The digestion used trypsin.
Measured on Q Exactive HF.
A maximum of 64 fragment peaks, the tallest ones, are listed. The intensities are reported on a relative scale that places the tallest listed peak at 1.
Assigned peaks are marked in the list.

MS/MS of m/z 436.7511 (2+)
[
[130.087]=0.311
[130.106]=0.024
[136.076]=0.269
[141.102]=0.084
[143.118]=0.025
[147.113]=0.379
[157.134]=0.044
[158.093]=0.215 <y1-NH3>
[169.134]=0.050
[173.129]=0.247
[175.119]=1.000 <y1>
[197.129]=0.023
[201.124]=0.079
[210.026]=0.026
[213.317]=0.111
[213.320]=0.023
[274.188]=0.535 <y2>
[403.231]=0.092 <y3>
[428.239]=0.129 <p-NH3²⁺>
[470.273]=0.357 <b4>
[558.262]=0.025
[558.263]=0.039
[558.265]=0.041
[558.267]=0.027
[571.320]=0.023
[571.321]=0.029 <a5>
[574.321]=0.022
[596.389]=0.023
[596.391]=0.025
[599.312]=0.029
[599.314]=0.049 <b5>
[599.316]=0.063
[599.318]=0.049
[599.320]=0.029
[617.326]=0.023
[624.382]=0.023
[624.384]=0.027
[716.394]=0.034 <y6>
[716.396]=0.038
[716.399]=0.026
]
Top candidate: RALEQ[Deamidated]VR - 65%; RIAELDR - 25%
Neutral mass: 871.488 Da